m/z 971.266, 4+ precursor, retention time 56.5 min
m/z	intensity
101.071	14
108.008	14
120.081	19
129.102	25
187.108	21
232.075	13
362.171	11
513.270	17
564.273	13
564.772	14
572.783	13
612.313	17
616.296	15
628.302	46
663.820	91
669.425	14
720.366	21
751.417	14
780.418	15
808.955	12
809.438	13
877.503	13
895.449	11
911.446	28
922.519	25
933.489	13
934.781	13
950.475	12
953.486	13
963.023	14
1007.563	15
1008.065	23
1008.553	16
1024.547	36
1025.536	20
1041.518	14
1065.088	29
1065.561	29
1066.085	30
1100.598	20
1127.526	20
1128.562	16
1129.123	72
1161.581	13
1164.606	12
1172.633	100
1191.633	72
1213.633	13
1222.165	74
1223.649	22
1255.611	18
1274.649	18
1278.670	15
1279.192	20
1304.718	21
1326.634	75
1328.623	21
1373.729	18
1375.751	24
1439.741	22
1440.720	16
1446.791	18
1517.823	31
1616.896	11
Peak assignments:
895.449	y7
1191.633	y10
1304.718	y11
1375.751	y12
1446.791	y13
1517.823	y14
1616.896	y15
808.955	y15^2
922.519	y17^2
1007.563	y19^2
1065.088	y20^2
1100.598	y21^2
1129.123	y22^2
1172.633	y23^2
1222.165	y24^2
362.171	b3
612.313	b5
780.418	b7
911.446	b8
1024.547	b9
1127.526	b10
564.273	b10^2
1255.611	b11
628.302	b11^2
1326.634	b12
663.820	b12^2
1439.741	b13
720.366	b13^2
1213.633	y24-NH3^2
187.108	a2
232.075	internal CQ
101.071	imm. Q
120.081	imm. F
564.772	b10^2 M+1
1008.065	y19^2 M+1
Sequence: DVFIHPAMICQAIVSGADAVNLVAAALPAKDLSELYR
P(correct): 99%
Elemental formula: C174H281N45O51S2; Monoisotopic mass: 3881.0220 Da; Matched intensity: 69%; Bond coverage: 22 of 36; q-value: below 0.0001; Source protein: indole-3-glycerol-phosphate synthase (Amuc_0552, B2UP20); Protein positions: 117-153; Observed mass: 3881.035 Da

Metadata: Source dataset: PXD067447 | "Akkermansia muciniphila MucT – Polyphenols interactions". In terms of species, the sample is from Akkermansia muciniphila ATCC BAA-835. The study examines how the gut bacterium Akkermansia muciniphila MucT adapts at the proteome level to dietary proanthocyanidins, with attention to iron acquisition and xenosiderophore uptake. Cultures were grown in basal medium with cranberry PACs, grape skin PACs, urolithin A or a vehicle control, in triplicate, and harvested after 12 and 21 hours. The sample: strain: MucT (ATCC BAA-835); material: cells; medium: basal medium; treatment: vehicle control; time: 21 h. Protein digestion was performed with trypsin. The mass spectrometer used was Orbitrap Exploris 480, with HCD as the fragmentation method.